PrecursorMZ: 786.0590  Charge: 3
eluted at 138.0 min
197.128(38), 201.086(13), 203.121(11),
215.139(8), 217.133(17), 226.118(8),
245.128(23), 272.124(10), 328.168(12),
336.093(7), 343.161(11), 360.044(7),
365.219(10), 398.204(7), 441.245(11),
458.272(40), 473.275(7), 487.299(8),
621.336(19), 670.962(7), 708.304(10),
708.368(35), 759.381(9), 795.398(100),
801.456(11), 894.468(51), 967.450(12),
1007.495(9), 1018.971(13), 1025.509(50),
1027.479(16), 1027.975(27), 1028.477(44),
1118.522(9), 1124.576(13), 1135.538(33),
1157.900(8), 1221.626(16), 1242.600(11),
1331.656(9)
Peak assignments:
197.128 → int(PV)
245.128 → y2-NH3
328.168 → int(PVM)
365.219 → int(PAPV)
398.204 → y7(2+)
441.245 → y4-NH3
458.272 → y4
621.336 → y5
708.304 → b6-NH3
708.368 → y6
795.398 → y7
894.468 → y8
967.450 → b8
1007.495 → y9-H2O
1025.509 → y9
1118.522 → b10-NH3
1124.576 → y10
1135.538 → b10
1221.626 → y11
1331.656 → b12
Candidate: LYGYNNLEPAPVMVSSYPVSR - fairly high, 90%
PTMs: none; Formula: C107H162N26O32S; Explained intensity: 67%; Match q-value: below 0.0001; Species: Chlorobaculum tepidum

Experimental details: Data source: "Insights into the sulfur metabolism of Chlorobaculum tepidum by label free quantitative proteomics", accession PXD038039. Taxon: Chlorobaculum tepidum TLS. Experimental condition: material: whole cell lysate; time: 40 hours post incubation. The proteins had been digested by trypsin. Tandem mass spectra were obtained by HCD.